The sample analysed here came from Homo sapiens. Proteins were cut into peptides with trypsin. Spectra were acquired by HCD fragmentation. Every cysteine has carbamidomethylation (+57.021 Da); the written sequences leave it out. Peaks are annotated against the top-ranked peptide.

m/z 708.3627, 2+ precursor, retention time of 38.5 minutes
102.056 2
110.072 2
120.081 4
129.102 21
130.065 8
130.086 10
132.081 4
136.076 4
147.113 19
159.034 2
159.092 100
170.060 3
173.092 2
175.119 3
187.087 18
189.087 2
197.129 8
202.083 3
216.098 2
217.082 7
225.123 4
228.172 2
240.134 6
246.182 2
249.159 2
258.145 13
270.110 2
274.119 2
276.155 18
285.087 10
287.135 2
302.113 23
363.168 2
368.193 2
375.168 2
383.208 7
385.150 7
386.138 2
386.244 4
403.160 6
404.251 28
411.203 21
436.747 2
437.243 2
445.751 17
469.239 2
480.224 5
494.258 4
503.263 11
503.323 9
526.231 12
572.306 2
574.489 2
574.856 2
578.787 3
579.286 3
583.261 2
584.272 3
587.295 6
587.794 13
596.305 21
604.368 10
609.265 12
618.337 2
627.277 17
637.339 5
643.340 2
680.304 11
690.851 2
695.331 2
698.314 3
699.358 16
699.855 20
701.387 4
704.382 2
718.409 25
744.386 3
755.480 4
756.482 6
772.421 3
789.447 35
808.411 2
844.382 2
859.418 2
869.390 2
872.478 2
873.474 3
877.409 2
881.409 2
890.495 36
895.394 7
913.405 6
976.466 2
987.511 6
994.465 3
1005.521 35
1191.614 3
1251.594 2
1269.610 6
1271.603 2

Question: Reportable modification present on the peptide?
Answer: Yes, it carries cyclisation to pyroglutamate on the N-terminus.

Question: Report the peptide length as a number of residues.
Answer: 12 residues.

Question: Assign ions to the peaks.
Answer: y1+ +K at 147.113; y2+ +E at 276.155; y3+ +K at 404.251; y4+ +V at 503.323; y5+ +T at 604.368; y6+ +N at 718.409; y7+ +A at 789.447; y8+ +T at 890.495; y8++ at 445.751; y9+ +D at 1005.521; y9++ at 503.263; y10++ +W at 596.305; b2+ +(pyro)-QL at 225.123; b3+ +W at 411.203; b4+ +D at 526.231; b5+ +T at 627.277; b6+ +A at 698.314; b8+ +NT at 913.405; b11+ +VKE at 1269.610; y1-H2O+ at 129.102; y1-NH3+ at 130.086; y2-H2O+ at 258.145; y3-H2O+ at 386.244; y6-NH3+ at 701.387; y7-NH3+ at 772.421; y8-H2O+ at 872.478; y8-NH3+ at 873.474; y8-H2O++ at 436.747; y9-H2O+ at 987.511; y9-H2O++ at 494.258; y10-H2O++ at 587.295; y10-NH3++ at 587.794; b5-H2O+ at 609.265; b6-H2O+ at 680.304; b8-H2O+ at 895.394; b9-H2O+ at 994.465; b11-H2O+ at 1251.594; a2+ at 197.129; a3+ at 383.208; precursor-H2O++ at 699.358; precursor-NH3++ at 699.855; int(TA) at 173.092; int(DT-CO) at 189.087; int(NT) at 216.098; int(DT) at 217.082; int(VK) at 228.172; int(WD-CO) at 274.119; int(TAN) at 287.135; int(WD) at 302.113; int(WDT-H2O) at 385.150; int(WDT) at 403.160; immonium E at 102.056; immonium W at 159.092

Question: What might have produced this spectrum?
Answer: (pyro)-QLWDTANTVKEK
Reliability: firm, 99%

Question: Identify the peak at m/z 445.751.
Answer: m/z 445.751 is due to y8++, that is, the last 8 residues (TANTVKEK), charge 2+.

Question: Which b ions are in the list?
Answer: b2, b3, b4, b5, b6, b8 and b11.